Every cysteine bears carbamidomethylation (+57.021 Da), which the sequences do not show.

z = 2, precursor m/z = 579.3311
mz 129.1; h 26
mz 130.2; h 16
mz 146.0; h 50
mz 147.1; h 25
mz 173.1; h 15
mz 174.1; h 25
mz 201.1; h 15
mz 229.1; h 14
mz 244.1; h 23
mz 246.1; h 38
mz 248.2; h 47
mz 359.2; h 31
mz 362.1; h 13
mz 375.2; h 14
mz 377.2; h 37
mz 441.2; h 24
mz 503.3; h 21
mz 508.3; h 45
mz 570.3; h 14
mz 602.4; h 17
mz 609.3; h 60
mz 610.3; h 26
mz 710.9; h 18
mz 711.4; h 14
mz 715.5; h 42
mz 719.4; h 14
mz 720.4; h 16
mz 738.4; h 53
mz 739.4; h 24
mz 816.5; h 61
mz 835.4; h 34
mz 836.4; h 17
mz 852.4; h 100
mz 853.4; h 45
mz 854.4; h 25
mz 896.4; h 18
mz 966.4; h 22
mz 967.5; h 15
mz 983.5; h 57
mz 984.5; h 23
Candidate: AGTNVLVAGDLK - highly likely
Theoretical neutral mass: 1156.6452 Da; Error: +2.1 ppm; Share of listed intensity explained: 11%; Bond coverage: 5 of 11; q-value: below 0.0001; From protein: Bifunctional thiamine biosynthesis protein ThiDN (Nmar_0542, A9A225); Protein positions: 309-320; Organism: Nitrosopumilus maritimus; Stretches of unproven order: A1-G2, T3-V5, A8-G9, D10-K12
Fragment annotation:
ion	m/z
b2	129.1
y3	375.2
y5	503.3
precursor-H2O^2+	570.3
y6	602.4
y7	715.5

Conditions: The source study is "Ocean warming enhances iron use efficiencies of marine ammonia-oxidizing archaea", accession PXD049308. The sample was sourced from Nitrosopumilus maritimus SCM1. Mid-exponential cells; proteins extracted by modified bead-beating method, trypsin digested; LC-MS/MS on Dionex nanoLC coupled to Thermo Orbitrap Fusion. Cleavage enzyme: trypsin. Instrument: Orbitrap Fusion. Fragment m/z values are accurate only to about 0.5.